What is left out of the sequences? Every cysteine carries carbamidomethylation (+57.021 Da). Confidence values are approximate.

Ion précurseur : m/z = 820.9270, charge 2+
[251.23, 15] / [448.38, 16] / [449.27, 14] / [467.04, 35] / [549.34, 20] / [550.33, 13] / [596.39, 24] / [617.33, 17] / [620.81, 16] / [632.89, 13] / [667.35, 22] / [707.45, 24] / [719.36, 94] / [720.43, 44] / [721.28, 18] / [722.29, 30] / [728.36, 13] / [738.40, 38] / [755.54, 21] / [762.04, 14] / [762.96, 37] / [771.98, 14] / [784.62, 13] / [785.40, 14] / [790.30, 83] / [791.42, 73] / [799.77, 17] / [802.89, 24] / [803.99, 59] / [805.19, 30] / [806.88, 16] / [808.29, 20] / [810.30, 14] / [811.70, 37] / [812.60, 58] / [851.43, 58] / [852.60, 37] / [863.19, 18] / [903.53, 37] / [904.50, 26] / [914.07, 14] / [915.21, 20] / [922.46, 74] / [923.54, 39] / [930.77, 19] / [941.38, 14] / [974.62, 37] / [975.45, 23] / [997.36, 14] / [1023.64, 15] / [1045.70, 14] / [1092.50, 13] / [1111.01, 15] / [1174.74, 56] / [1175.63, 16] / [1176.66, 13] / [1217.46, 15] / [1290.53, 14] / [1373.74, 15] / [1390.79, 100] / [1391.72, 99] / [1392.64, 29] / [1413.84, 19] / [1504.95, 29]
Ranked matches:
1) HITDEAALAGLTDSAR (very high, 99%)
PTMs: none
Monoisotopic mass: 1639.8166 Da
Explained intensity: 55%
Bond coverage: 9 of 15
Neutral mass: 1639.839 Da
Ions assigned: 251.23 [b2], 448.38 [y4], 467.04 [b4], 549.34 [y5], 596.39 [b5], 667.35 [b6], 719.36 [y7], 720.43 [y7 13C], 738.40 [b7], 790.30 [y8], 811.70 [precursor-H2O++], 851.43 [b8], 852.60 [b8 13C], 903.53 [y9], 922.46 [b9], 923.54 [b9 13C], 974.62 [y10], 975.45 [y10 13C], 1045.70 [y11], 1092.50 [b11], 1174.74 [y12], 1290.53 [b13-H2O], 1373.74 [y14-NH3], 1390.79 [y14], 1391.72 [y14 13C]

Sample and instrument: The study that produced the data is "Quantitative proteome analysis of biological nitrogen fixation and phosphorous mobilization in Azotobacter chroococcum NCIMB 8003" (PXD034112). Cleavage enzyme: trypsin. Fragmentation was carried out by CID, with Orbitrap Fusion as the instrument. Fragment tolerance: 0.5 m/z.